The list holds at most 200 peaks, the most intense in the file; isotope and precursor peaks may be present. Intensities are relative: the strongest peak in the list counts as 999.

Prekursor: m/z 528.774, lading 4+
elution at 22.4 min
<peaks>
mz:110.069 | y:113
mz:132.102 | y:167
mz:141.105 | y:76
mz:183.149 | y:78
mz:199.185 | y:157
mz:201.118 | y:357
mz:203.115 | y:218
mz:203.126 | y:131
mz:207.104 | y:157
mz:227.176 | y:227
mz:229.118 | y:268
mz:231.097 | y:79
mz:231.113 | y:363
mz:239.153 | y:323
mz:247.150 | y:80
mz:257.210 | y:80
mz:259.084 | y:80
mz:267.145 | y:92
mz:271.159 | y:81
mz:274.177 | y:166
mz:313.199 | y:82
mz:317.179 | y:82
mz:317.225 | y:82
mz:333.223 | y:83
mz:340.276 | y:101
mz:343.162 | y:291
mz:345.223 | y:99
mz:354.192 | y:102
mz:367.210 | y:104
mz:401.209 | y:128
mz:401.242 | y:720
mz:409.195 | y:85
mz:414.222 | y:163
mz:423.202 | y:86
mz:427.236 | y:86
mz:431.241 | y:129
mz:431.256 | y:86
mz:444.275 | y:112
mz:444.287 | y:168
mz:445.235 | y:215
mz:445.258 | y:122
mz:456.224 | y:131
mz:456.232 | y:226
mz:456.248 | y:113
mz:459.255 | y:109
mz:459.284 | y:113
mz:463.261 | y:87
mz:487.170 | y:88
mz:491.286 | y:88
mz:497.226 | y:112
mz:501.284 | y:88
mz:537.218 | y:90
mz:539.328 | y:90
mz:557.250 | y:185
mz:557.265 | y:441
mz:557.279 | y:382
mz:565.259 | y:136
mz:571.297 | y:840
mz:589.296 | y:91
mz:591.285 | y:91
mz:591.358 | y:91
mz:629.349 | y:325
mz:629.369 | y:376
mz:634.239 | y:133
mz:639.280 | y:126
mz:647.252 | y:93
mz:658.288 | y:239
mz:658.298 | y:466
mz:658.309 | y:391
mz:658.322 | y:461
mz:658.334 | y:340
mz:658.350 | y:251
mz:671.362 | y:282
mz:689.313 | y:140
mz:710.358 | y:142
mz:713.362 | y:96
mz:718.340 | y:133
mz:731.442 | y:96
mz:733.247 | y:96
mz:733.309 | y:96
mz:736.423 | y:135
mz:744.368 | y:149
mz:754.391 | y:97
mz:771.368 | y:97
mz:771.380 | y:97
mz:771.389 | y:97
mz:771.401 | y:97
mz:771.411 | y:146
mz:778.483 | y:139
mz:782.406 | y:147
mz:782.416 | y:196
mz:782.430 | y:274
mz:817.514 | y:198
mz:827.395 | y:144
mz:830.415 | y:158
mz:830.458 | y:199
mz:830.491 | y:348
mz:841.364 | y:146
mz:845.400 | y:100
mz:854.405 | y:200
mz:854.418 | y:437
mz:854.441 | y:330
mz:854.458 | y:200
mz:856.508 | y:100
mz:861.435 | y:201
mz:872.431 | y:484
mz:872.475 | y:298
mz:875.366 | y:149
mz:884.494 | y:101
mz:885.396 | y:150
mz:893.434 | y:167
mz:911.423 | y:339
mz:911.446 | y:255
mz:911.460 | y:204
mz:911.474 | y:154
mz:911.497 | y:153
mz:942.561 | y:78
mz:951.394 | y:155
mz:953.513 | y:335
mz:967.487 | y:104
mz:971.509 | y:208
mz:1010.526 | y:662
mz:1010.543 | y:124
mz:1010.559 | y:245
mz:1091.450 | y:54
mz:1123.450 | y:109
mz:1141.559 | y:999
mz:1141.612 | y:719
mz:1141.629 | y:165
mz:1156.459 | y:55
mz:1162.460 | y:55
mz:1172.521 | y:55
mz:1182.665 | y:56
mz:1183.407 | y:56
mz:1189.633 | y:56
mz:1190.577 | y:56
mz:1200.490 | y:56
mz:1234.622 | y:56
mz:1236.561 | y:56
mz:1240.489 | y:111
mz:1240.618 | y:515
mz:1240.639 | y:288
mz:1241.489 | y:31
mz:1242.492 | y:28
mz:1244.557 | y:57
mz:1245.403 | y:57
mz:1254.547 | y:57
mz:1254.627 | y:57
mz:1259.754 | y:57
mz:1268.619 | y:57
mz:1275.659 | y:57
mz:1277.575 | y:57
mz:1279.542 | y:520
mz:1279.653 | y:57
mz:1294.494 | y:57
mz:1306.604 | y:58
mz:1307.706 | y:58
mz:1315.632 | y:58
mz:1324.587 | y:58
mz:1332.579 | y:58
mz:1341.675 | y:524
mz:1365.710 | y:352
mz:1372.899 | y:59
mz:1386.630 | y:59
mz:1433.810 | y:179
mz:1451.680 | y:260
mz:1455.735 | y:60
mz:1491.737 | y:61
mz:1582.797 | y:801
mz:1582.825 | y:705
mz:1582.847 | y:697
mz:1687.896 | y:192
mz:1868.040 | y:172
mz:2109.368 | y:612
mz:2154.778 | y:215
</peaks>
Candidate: RPSTDTITVMVENSHGLRV
Match confidence: 99%
Modified residues: none | Formula: C88H150N28O30S | Calculated mass: 2111.0793 Da | Explained intensity: 22% | Backbone bonds with an ion: 9 of 18 | Measured neutral mass: 2111.067 Da
Assignments: 444.287 is y4, 782.430 is y7, 911.474 is y8, 456.232 is y8(2+), 1010.543 is y9, 1141.559 is y10, 571.297 is y10(2+), 1240.639 is y11, 414.222 is y11(3+), 1341.675 is y12, 671.362 is y12(2+), 557.265 is b5, 658.309 is b6, 771.411 is b7, 872.431 is b8, 971.509 is b9, 854.441 is b8-H2O, 953.513 is b9-H2O, 854.405 is b16-H2O(2+), 911.446 is b17-NH3(2+), 313.199 is a3, 343.162 is int VEN, 110.069 is Imm-H

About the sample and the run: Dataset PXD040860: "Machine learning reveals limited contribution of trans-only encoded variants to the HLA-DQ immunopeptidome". Species of origin: Homo sapiens. The sample: run type: fraction series; strain: IHW09052; material: HLA-homozygous B lymphoblastoid cells; medium: RPMI with 15% fetal bovine serum and sodium pyruvate; extract: HLA-DQ-bound peptides (SPVL3 antibody affinity eluate); fraction: RP-HPLC fraction 22. No protease step here; the peptides were measured undigested. Data were collected on TripleTOF 5600.